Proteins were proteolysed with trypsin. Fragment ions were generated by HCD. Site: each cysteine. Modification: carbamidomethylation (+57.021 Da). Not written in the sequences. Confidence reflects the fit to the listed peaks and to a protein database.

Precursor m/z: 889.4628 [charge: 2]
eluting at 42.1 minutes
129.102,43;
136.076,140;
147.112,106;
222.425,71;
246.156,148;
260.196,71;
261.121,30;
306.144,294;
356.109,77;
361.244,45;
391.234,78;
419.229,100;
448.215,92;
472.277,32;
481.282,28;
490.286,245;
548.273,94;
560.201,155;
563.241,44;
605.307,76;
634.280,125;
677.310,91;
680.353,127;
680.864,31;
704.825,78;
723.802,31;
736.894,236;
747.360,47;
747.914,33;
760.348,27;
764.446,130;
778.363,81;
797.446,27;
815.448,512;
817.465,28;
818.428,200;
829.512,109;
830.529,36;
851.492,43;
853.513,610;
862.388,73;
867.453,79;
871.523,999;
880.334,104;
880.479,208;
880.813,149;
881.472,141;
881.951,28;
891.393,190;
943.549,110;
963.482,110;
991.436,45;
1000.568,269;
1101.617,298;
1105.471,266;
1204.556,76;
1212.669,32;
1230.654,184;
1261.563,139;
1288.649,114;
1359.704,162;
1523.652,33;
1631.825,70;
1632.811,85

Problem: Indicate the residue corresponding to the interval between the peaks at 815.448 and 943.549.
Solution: The separation is 128.101, consistent with lysine (K) at residue mass 128.095.

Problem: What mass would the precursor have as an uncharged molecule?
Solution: (m/z − 1.00728) × 2 = 1776.911 Da.

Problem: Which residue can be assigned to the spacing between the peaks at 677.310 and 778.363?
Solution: The spacing comes out at 101.053. That corresponds to threonine (T), residue mass 101.048.

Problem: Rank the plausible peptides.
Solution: AAYLQ(deam)ETGKPLDETLK
ID confidence: 0.99

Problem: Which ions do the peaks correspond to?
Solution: 815.448 = y7; 1101.617 = y10; 306.144 = b3; 1000.568 = y9; 490.286 = y4; 736.894 = y13^2; 818.428 = y14^2; 1230.654 = y11; 1359.704 = y12; 136.076 = Imm-Y; 680.353 = y12^2; 1288.649 = b12; 963.482 = b9; 943.549 = y8; 147.112 = y1; 419.229 = b4; 548.273 = b5; 677.310 = b6; 778.363 = b7; 391.234 = a4; 605.307 = y5; 260.196 = y2; 1631.825 = b15; 361.244 = y3; 129.102 = y1-H2O; 472.277 = y8^2; 797.446 = y7-H2O; 760.348 = b7-H2O

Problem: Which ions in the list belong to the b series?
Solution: b3, b4, b5, b6, b7, b9, b12 and b15.

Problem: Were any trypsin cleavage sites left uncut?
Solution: Count: 0.

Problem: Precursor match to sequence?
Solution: The calculated value is m/z 889.4645, and the resulting error is -2.0 ppm.